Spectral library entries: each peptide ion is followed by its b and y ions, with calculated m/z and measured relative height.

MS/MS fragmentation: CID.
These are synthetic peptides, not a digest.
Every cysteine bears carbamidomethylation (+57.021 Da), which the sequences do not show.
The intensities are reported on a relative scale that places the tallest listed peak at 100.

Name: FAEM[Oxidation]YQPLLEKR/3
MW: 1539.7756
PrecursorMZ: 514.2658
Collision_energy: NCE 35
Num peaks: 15
175.119 2 y1
219.113 12 b2
303.214 6 y2
348.155 3 b3
378.242 14 y6^2
432.257 3 y3
495.191 5 b4
523.803 6 y8^2
545.341 8 y4
597.321 12 y9^2
658.425 4 y5
661.842 100 y10^2
697.361 38 y11^2
755.477 13 y6
786.313 6 b6

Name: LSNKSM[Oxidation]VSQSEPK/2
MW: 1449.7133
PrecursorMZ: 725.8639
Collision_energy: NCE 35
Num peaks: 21
244.166 34 y2
373.208 6 y3
432.218 3 b8^2
443.261 20 b4
460.240 14 y4
530.293 17 b5
568.784 17 y10^2
588.299 9 y5
625.806 26 y11^2
652.811 6 b12^2
669.322 20 y12^2
675.331 37 y6
677.329 26 b6
774.399 26 y7
776.397 14 b7
921.435 14 y8
991.488 9 b9
1008.467 100 y9
1078.520 6 b10
1136.562 3 y10
1207.562 43 b11

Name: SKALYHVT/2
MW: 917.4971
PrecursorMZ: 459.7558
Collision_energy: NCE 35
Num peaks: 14
216.134 24 b2
219.134 6 y2
287.171 6 b3
350.692 27 b6^2
352.192 1 y6^2
356.193 9 y3
400.255 100 b4
416.240 6 y7^2
519.256 18 y4
563.319 7 b5
632.340 16 y5
700.378 27 b6
703.377 61 y6
799.446 7 b7

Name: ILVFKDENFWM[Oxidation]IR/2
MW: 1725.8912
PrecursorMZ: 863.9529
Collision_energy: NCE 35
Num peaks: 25
288.203 4 y2
326.244 15 b3
435.238 11 y3
473.312 6 b4
601.407 4 b5
621.318 21 y4
627.800 11 y9^2
701.335 66 y10^2
716.434 17 b6
720.355 4 b11^2
750.869 68 y11^2
768.386 21 y5
807.411 15 y12^2
845.477 17 b7
882.429 28 y6
959.520 6 b8
1011.472 32 y7
1106.588 9 b9
1126.499 100 y8
1254.594 32 y9
1292.667 9 b10
1401.662 21 y10
1439.703 4 b11
1500.730 6 y11
1552.787 9 b12

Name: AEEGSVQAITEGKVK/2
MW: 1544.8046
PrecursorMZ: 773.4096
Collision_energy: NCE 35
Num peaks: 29
246.181 6 y2
330.130 5 b3
374.276 4 y3
387.151 3 b4
431.298 26 y4
474.183 5 b5
487.287 2 y9^2
536.822 7 y10^2
560.340 18 y5
573.251 9 b6
580.338 8 y11^2
608.848 49 y12^2
661.388 100 y6
673.370 94 y13^2
700.357 4 b14^2
701.310 8 b7
737.891 13 y14^2
845.509 75 y8
885.431 15 b9
973.568 97 y9
986.479 4 b10
1072.636 39 y10
1115.521 5 b11
1159.668 15 y11
1172.543 3 b12
1216.690 17 y12
1300.638 6 b13
1345.732 10 y13
1399.706 16 b14

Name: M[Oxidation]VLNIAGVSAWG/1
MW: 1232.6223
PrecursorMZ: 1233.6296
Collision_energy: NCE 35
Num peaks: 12
474.238 1 b4
587.322 7 b5
647.315 5 y7
658.359 7 b6
715.381 3 b7
760.399 2 y8
814.449 46 b8
874.442 3 y9
901.481 13 b9
972.518 38 b10
987.526 3 y10
1158.598 100 b11

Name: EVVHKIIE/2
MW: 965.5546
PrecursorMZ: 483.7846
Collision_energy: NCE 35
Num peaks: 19
229.118 28 b2
233.126 2 b4^2
261.145 9 y2
297.174 4 b5^2
320.195 43 y5^2
328.187 7 b3
353.716 9 b6^2
369.729 100 y6^2
374.229 10 y3
410.258 25 b7^2
419.263 31 y7^2
465.246 87 b4
502.324 46 y4
593.341 9 b5
639.382 68 y5
706.425 28 b6
738.451 59 y6
819.509 1 b7
837.519 2 y7

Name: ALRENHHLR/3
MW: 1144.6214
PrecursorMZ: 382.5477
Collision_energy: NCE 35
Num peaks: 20
171.118 4 b3^2
175.119 22 y1
185.128 3 b2
213.135 100 y3^2
235.640 3 b4^2
281.664 43 y4^2
288.203 53 y2
338.686 38 y5^2
341.230 3 b3
361.191 83 b6^2
403.207 6 y6^2
425.262 84 y3
429.720 35 b7^2
470.272 30 b4
481.257 16 y7^2
486.262 24 b8^2
537.799 10 y8^2
562.321 2 y4
584.315 10 b5
721.374 27 b6

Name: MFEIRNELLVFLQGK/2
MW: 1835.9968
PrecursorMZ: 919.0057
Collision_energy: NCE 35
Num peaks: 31
332.193 9 y3
408.159 3 b3
445.277 15 y4
517.260 2 b8^2
521.243 1 b4
573.802 9 b9^2
592.345 54 y5
623.337 4 b10^2
658.888 2 y11^2
677.344 6 b5
691.414 24 y6
696.871 6 b11^2
715.430 39 y12^2
753.413 2 b12^2
779.951 5 y13^2
791.387 6 b6
804.498 14 y7
845.953 5 b14^2
853.485 3 y14^2
920.429 1 b7
1033.514 21 b8
1046.625 3 y9
1146.598 50 b9
1160.667 6 y10
1245.666 100 b10
1316.769 3 y11
1392.734 37 b11
1429.853 2 y12
1505.818 40 b12
1633.877 26 b13
1690.899 6 b14

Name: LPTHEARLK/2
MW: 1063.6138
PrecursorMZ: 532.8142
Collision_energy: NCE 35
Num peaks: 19
211.144 5 b2
260.197 2 y2
312.192 5 b3
377.222 32 y6^2
403.219 9 b7^2
416.298 4 y3
427.746 50 y7^2
449.251 6 b4
459.761 18 b8^2
476.272 100 y8^2
487.335 25 y4
578.293 12 b5
616.378 28 y5
649.330 2 b6
753.437 28 y6
805.432 6 b7
854.484 26 y7
918.516 6 b8
951.537 2 y8